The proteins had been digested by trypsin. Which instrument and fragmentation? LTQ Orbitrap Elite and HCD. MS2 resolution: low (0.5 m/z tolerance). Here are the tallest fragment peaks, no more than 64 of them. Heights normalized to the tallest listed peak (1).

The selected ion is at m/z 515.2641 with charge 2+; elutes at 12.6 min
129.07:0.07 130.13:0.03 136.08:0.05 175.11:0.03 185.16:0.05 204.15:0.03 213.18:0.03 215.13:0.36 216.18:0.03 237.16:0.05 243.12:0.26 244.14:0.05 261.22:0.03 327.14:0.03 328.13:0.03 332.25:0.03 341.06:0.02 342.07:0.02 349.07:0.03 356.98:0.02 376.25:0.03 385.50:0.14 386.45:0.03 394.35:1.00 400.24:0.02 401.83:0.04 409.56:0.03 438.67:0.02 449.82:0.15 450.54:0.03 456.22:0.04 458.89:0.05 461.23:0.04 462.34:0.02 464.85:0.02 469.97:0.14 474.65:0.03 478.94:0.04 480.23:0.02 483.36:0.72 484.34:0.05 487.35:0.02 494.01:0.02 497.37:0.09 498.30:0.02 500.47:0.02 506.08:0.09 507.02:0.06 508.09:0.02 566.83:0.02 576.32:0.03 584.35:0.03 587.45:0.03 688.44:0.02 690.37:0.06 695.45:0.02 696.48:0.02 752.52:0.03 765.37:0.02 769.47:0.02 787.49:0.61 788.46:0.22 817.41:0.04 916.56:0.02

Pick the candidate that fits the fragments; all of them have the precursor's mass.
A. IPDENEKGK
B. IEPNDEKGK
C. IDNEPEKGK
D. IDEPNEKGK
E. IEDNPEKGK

Result: B, IEPNDEKGK. A count of matched b and y ions gives 5 for A, 10 for B, 5 for C, 5 for D and 8 for E.

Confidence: near certain
Fragment ions: y7²⁺ (394.35); y7 (787.49); a2 (215.13); b2 (243.12); y7 M+1 (788.46); y8-H2O²⁺ (449.82); y7-H2O²⁺ (385.50); parent-H2O²⁺ (506.08); y1-H2O (129.07); y6 (690.37); y4 (461.23); y5 (576.32); y3 (332.25); y2 (204.15); y7-H2O (769.47); y8 (916.56)